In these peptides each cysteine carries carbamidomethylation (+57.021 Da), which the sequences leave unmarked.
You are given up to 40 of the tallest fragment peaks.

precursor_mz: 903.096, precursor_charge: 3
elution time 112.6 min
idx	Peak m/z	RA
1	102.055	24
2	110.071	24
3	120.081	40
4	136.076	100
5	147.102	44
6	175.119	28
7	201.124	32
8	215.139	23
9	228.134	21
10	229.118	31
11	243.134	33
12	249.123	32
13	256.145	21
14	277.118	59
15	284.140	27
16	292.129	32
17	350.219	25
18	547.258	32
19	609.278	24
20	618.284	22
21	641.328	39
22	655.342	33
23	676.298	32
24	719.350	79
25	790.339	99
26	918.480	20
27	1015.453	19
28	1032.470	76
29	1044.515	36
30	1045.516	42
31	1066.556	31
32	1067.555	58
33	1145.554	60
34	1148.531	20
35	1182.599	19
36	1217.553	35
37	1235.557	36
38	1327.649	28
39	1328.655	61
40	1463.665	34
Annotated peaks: 175.12 -> y1; 547.26 -> y5; 676.30 -> y6; 790.34 -> y7; 1032.47 -> y9; 1145.55 -> y10; 350.22 -> b3; 918.48 -> b7; 1148.53 -> b9; 1235.56 -> b10; 618.28 -> b10++; 1463.67 -> b12; 1015.45 -> y9-NH3; 1217.55 -> b10-H2O; 609.28 -> b10-H2O++; 201.12 -> internal VE-CO; 215.14 -> internal LE-CO; 228.13 -> internal IN; 229.12 -> internal VE; 243.13 -> internal LE; 102.06 -> imm. E; 110.07 -> imm. H; 136.08 -> imm. Y
Top hit: VLHYYLEDDSVEVLEINENNSGR
Estimated confidence: probable
Mods: none | Formula: C117H179N31O43 | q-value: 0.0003 | Taxon: Chlamydomonas reinhardtii | Observed mass: 2706.266 Da | Cleavage: one end was not made by the enzyme

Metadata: Sample species: Chlamydomonas reinhardtii. Sample details: strain: 21gr (CC-1690, mt+); genotype: wild type; material: cilia. Protein digestion was performed with trypsin. Instrument and fragmentation method: Q Exactive HF, HCD.